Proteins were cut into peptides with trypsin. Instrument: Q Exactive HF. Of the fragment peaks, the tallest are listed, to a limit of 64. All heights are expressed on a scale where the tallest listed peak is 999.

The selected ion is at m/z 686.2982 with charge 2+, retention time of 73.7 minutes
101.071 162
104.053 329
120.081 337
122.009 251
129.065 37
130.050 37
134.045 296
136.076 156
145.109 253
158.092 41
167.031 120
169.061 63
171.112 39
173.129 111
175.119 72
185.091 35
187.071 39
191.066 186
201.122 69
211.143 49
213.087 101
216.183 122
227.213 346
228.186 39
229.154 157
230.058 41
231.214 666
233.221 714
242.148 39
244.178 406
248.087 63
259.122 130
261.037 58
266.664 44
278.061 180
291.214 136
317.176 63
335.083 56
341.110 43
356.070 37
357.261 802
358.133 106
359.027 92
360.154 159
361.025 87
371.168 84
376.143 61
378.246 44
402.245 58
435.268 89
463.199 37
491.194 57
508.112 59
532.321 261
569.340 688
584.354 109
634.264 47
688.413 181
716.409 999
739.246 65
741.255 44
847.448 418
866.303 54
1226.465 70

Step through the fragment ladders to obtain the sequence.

Neutral mass 1370.582 Da (precursor m/z 686.2982, 2+).

y ions read from the C-terminal end; the starting point is water plus a proton (19.018):
y1 134.045: +115.027 = D
y2 191.066: +57.021 = G
y3 248.087: +57.021 = G
y4 376.143: +128.056 = Q
Delta (MH+ - last y): 995.45 = unidentified residues

b series from the N-terminal end, starting value H+ (1.007):
b1 244.178: +243.171 = V with the terminal +144.10
b2 357.261: +113.083 = L/I
b4 569.340: +212.079 = a gap that could be D + P
b5 716.409: +147.069 = F
b6 847.448: +131.039 = M

From b 847.448, y 376.143 and the neutral mass: 149.01 = C(+45.99)

Sequence with mass gaps: [+144.1021]-VL(212.079 Da)FMC[+45.9877]QGGD. Each L may be isoleucine.

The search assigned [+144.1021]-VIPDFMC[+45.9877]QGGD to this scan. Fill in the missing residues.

212.079: PD, 212.080 by calculation
The whole peptide comes to 1370.579 Da, against 1370.582 measured.

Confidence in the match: 99%
Fragment annotation: imm. Q at 101.071, imm. M at 104.053, imm. F at 120.081, y1 at 134.045, intact tag at 145.109, int PD-CO at 185.091, y2 at 191.066, int IP at 211.143, int PD at 213.087, a1 at 216.183, b1 at 244.178, y3 at 248.087, int C[+45.9877]Q at 278.061, int C[+45.9877]QG at 335.083, b2 at 357.261, y4-H2O at 358.133, int PDF at 360.154, y4 at 376.143, int PDFM at 491.194, y5-NH3 at 508.112, b4 at 569.340, a5 at 688.413, b5 at 716.409, b6 at 847.448